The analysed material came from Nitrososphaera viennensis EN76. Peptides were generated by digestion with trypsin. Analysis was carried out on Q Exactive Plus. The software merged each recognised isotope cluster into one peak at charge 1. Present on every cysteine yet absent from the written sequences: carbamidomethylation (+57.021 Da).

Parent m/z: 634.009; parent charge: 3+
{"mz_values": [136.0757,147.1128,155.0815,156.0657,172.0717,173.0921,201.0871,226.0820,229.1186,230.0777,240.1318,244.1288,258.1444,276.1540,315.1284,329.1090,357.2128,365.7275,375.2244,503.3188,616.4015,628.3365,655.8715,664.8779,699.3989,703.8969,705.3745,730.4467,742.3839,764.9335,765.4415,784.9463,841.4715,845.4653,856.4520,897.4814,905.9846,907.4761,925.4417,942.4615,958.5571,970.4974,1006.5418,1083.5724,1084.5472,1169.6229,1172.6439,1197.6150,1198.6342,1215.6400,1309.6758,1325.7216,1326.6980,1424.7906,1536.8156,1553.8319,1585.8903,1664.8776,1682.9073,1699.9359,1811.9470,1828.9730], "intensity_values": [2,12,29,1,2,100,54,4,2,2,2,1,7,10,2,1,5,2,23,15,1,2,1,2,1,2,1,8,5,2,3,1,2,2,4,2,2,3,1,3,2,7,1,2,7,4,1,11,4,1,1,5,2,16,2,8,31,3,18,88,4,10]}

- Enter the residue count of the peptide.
  The peptide has 17 residues.

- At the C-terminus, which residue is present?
  K = lysine.

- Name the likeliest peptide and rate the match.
  AENGSLRVDLDNIKVEK
Confidence: almost certain

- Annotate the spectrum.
  147.1128: y1
172.0717: NG internal
173.0921: a2
201.0871: b2
229.1186: DL internal
230.0777: DN internal
258.1444: y2-18
276.1540: y2
315.1284: b3
357.2128: y3-18
365.7275: y6(2+)
375.2244: y3
503.3188: y4
616.4015: y5
628.3365: parent-17(3+)
655.8715: y11-18(2+)
664.8779: y11(2+)
730.4467: y6
764.9335: y13(2+)
765.4415: y13(2+) 13C
784.9463: y14-17(2+)
841.4715: y15-18(2+)
845.4653: y7
905.9846: y16-18(2+)
925.4417: b9-17
942.4615: b9
958.5571: y8
1172.6439: y10
1424.7906: y12-17
1585.8903: y14
1682.9073: y15-17
1699.9359: y15
1811.9470: y16-17
1828.9730: y16

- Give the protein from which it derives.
  Archaeal thermosome (ths5, A0A060HJE7), residues 193 to 209.

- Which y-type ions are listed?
  y1, y2, y3, y4, y5, y6, y7, y8, y10, y11, y13, y14, y15 and y16.

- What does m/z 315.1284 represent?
  m/z 315.1284 is b3: the first 3 residues (AEN), charge 1+.